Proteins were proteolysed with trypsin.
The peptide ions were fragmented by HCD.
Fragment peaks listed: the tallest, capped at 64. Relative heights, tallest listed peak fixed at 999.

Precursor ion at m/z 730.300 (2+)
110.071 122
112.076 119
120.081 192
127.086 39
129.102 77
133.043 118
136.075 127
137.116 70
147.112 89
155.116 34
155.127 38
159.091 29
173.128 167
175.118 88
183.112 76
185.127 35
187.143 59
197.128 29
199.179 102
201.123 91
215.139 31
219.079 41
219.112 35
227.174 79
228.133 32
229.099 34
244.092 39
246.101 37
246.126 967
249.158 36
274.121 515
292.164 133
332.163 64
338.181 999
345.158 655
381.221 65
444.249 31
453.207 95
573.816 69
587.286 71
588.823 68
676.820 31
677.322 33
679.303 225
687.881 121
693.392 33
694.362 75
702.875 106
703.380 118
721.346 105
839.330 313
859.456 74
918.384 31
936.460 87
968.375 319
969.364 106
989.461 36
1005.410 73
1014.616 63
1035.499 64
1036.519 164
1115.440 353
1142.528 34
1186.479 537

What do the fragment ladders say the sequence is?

Precursor record: m/z 730.300 | charge 2+ | neutral mass 1458.585 Da.

Stepping through the y ions from the C-terminus, beginning from water plus a proton (19.018):
y1 175.118: +156.100 = R
y2 338.181: +163.063 = Y
y3 453.207: +115.026 = a mass that would fit D
y5 679.303: +226.096 = a gap, perhaps E + P
y6 839.330: +160.027 = C(+57.02)
y7 968.375: +129.045 = E
y8 1115.440: +147.065 = F
y9 1186.479: +71.039 = A
Interval from the last y ion to the full peptide (MH+): 273.11 = a gap, perhaps C(+57.02) + L/I, or S + W

From a start of one proton (1.007), the b ions read from the N-terminal end:
b2 274.121: +273.114 = a gap, perhaps C(+57.02) + L/I, or S + W
b3 345.158: +71.037 = A

That gives [273.114]AFEC(cam)[226.096][115.026]YR; these steps do not settle the rest.

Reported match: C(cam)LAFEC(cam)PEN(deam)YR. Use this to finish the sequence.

C(cam)L accounts for the 273.114 gap (calc. 273.115).
PE accounts for the 226.096 gap (calc. 226.095).
N(deam) accounts for the 115.026 gap (calc. 115.027).
The whole peptide comes to 1458.591 Da, against 1458.585 measured.

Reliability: almost certain, 99%
Peak annotations:
m/z 338.181: y2+
m/z 246.126: a2+
m/z 345.158: b3+
m/z 1186.479: y9+
m/z 274.121: b2+
m/z 1115.440: y8+
m/z 968.375: y7+
m/z 839.330: y6+
m/z 679.303: y5+
m/z 120.081: immonium F
m/z 136.075: immonium Y
m/z 133.043: a1+
m/z 453.207: y3+
m/z 175.118: y1+
m/z 219.112: int(AF)
m/z 185.127: int(LA)